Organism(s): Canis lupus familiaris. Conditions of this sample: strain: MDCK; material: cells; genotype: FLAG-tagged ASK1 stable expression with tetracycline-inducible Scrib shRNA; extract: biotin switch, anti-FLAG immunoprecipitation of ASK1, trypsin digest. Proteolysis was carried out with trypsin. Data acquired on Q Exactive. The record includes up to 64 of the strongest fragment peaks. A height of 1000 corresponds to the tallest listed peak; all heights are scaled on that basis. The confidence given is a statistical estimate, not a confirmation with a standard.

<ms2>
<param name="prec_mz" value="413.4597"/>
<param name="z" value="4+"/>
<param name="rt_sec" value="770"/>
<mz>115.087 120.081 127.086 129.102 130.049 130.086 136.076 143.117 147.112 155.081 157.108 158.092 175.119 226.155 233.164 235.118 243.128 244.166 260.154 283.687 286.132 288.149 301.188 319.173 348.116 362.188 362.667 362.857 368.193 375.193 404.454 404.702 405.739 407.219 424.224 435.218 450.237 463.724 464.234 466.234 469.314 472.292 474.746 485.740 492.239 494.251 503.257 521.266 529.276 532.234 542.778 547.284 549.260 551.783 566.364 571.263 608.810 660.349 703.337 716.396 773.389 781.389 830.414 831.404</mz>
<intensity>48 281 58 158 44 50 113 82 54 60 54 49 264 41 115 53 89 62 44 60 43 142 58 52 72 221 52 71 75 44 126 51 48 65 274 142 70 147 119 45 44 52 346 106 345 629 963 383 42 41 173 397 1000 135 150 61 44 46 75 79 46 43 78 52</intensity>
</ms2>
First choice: RMFGGPGTGSRPSSTR [secure]
Precursor error: +2.5 ppm | Intensity explained: 70% | Backbone bonds with an ion: 10 of 15 | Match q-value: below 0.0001 | Protein: Vimentin (VIM, A0A8C0N8E3) | Position in protein: 13-28
Peak labels: 175.119 (y(1)), 450.237 (y(4)), 547.284 (y(5)), 424.224 (y(8)^2+), 474.746 (y(9)^2+), 503.257 (y(10)^2+), 551.783 (y(11)^2+), 368.193 (y(11)^3+), 608.810 (y(13)^2+), 288.149 (b(2)), 435.218 (b(3)), 492.239 (b(4)), 549.260 (b(5)), 703.337 (b(7)), 157.108 (y(1)-18), 158.092 (y(1)-17), 529.276 (y(5)-18), 773.389 (y(7)-17), 830.414 (y(8)-17), 466.234 (y(9)-17^2+), 494.251 (y(10)-18^2+), 542.778 (y(11)-18^2+), 532.234 (b(5)-17), 260.154 (a(2)), 407.219 (a(3)), 521.266 (a(5)), 127.086 (int. GP-28), 155.081 (int. GP), 120.081 (immonium F)